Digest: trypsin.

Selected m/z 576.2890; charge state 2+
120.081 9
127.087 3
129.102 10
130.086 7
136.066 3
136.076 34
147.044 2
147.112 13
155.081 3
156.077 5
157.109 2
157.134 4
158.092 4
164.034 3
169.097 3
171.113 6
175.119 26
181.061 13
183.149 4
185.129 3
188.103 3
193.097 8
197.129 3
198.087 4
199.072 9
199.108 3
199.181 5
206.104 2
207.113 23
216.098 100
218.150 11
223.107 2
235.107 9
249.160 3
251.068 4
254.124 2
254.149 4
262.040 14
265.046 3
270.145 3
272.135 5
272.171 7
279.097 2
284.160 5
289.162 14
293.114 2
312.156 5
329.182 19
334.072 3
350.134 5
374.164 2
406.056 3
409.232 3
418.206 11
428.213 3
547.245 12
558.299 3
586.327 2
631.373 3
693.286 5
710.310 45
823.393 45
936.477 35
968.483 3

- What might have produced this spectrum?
  SQIIYEENR
Match confidence: 99%
Not ruled out: none

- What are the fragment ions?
  m/z 175.119: y1
m/z 289.162: y2
m/z 418.206: y3
m/z 547.245: y4
m/z 710.310: y5
m/z 823.393: y6
m/z 936.477: y7
m/z 216.098: b2
m/z 329.182: b3
m/z 157.109: y1-H2O
m/z 158.092: y1-NH3
m/z 272.135: y2-NH3
m/z 693.286: y5-NH3
m/z 198.087: b2-H2O
m/z 199.072: b2-NH3
m/z 312.156: b3-NH3
m/z 188.103: a2
m/z 293.114: internal YE
m/z 136.076: Imm-Y